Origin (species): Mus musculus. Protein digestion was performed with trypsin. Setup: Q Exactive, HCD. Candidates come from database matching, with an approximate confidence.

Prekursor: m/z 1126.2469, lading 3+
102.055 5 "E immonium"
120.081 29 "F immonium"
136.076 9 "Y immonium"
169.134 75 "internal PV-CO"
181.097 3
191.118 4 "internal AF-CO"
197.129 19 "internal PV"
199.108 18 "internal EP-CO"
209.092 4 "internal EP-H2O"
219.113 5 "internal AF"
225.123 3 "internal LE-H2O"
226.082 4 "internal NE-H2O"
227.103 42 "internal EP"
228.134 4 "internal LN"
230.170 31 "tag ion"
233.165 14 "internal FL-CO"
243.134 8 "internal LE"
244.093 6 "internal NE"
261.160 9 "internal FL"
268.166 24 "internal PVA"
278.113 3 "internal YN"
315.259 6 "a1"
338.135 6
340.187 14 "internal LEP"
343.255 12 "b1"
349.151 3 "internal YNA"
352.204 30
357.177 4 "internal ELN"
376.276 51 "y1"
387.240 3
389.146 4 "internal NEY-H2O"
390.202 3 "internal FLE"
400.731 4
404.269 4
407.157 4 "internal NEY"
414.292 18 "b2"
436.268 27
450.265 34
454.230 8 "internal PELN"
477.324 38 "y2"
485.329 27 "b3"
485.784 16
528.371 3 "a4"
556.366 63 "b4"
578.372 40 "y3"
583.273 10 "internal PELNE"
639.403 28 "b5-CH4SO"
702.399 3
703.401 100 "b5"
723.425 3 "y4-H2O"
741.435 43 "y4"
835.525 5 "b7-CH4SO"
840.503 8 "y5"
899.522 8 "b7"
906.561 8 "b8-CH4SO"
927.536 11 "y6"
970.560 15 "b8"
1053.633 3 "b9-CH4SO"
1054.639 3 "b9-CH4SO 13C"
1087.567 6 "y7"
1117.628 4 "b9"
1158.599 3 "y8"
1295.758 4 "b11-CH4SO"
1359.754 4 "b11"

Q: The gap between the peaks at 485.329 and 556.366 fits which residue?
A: Gap: 71.037 | Match: alanine (A) | Residue mass: 71.037

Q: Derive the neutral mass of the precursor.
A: 3375.719 Da, calculated as (m/z − 1.00728) × 3.

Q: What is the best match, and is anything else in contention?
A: {"[TMT6plex]-LAAAM[Oxidation]PVAFLEPELNEYNAC[Carbamidomethyl]SVYTTK[TMT6plex]": "high, 99%"}

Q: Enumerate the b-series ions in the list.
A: b1, b2, b3, b4, b5, b7, b8, b9 and b11.

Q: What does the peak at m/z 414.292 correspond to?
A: The peak at m/z 414.292 is the ion b2, which here means the first 2 residues (LA), charge 1+.

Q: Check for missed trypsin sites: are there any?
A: Count: 0.